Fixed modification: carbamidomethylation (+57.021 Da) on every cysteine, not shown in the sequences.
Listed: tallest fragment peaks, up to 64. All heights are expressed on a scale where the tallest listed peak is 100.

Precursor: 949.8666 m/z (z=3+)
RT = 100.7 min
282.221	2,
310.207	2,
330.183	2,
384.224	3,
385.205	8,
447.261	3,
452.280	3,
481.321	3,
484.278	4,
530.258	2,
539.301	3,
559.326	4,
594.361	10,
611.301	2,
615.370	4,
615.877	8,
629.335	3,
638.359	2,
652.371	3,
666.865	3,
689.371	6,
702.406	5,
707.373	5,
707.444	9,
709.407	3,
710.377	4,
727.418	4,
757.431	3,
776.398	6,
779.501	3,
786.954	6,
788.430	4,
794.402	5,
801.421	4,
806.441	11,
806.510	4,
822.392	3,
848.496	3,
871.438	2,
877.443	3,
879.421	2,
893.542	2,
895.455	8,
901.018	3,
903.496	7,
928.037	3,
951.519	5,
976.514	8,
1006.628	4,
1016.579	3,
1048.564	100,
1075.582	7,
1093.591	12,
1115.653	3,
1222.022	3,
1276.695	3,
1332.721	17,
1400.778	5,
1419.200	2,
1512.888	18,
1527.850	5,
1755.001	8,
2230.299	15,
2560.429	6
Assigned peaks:
mz,ion
384.224,internal VIGN
385.205,b4
447.261,internal FTVV
484.278,b5
594.361,internal PLVIGN
611.301,y5
629.335,b6-H2O
638.359,y11^2+
666.865,y12^2+
707.373,internal PVYFTV
710.377,y6
776.398,b7-H2O
794.402,b7
877.443,b8-H2O
895.455,b8
951.519,y8
976.514,b9-H2O
1048.564,y9
1075.582,b10-H2O
1093.591,b10
1332.721,y12
1527.850,y14-NH3
1755.001,y16
2560.429,y23
Proposed peptide: STVPVYFTVVPLVIGNIPIQVEAYTK
Probability correct: 0.90
PTMs: none
Molecular formula: C136H215N29O37
Theoretical neutral mass: 2846.5834 Da
Precursor error: -1.9 ppm
Matched intensity: 57%
Bond coverage: 12 of 25
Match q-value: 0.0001
Neutral mass: 2846.578 Da
Residues whose order the peaks leave open: S1-V3, Y6-F7, P11-I14, N16-I17, I19-Q20, E22-K26

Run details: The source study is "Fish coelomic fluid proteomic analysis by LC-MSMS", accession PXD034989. Digestion protease: trypsin. The spectra were recorded on timsTOF Pro.